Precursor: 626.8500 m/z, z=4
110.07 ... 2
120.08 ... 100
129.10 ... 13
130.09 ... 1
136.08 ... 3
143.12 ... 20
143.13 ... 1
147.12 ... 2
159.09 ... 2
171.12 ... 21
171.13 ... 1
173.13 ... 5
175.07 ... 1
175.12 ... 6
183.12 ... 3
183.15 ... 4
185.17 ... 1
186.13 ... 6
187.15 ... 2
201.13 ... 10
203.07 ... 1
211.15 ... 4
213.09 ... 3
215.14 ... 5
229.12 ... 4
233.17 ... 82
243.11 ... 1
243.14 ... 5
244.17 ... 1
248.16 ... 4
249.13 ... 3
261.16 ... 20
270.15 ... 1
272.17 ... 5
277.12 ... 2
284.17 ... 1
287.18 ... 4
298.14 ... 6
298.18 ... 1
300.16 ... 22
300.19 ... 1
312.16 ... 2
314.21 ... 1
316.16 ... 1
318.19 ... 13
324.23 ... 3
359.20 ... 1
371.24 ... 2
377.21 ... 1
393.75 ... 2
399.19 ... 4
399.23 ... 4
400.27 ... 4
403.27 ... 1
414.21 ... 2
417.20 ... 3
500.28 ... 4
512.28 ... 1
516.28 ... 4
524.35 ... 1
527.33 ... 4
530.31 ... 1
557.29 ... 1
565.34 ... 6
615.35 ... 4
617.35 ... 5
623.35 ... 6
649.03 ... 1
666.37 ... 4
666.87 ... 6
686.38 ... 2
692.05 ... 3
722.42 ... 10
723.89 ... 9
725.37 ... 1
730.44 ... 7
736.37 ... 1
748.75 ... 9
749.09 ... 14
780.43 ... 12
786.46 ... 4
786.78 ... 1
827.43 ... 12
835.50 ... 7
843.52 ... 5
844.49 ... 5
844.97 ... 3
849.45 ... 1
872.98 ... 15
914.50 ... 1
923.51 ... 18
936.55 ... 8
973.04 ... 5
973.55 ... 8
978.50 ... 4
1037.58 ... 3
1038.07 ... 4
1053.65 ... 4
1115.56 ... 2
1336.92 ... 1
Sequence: FLGLEVTGKLDSDTLEVMRKPR
Conf.: 0.99
Mods: none
Elemental formula: C110H186N30O34S
Calculated monoisotopic mass: 2503.3468 Da
Precursor mass error: +9.6 ppm
Share of listed intensity explained: 72%
From protein: Stromelysin-1 (MMP3, P08254)
Location: 70-91
Organism: Homo sapiens
Neutral mass: 2503.371 Da
Residues the ladder does not order: F1-L2, S12-D13, T14-E16, V17-M18
Peak annotations: 120.08 [Imm-F], 143.12 [int LG-28], 171.12 [int LG], 173.13 [int VT-28], 175.07 [int DS-28], 175.12 [y1], 183.12 [int VT-18], 186.13 [y4(3+)], 187.15 [int TL-28], 201.13 [int VT], 203.07 [int DS], 215.14 [int TL], 229.12 [int EV], 233.17 [a2], 243.14 [int LE], 261.16 [b2], 272.17 [y2], 287.18 [int TGK], 298.14 [int LDS-18], 300.16 [int GLE], 316.16 [int LDS], 318.19 [b3], 393.75 [y6(2+)], 399.23 [int GLEV], 400.27 [y3], 417.20 [int SDTL], 565.34 [y9(2+)], 649.03 [y17(3+)], 666.37 [y11(2+)], 666.87 [y11(2+) isotope], 692.05 [y18(3+)], 723.89 [y12(2+)], 748.75 [y20(3+)], 749.09 [y20(3+) isotope], 780.43 [y13(2+)], 844.49 [y14(2+)], 872.98 [y15(2+)], 914.50 [y16-18(2+)], 923.51 [y16(2+)], 973.04 [y17(2+)], 973.55 [y17(2+) isotope], 1037.58 [y18(2+)]

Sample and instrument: The sample was sourced from Homo sapiens. The peptides come from proteins digested with trypsin. Spectra were acquired by HCD fragmentation.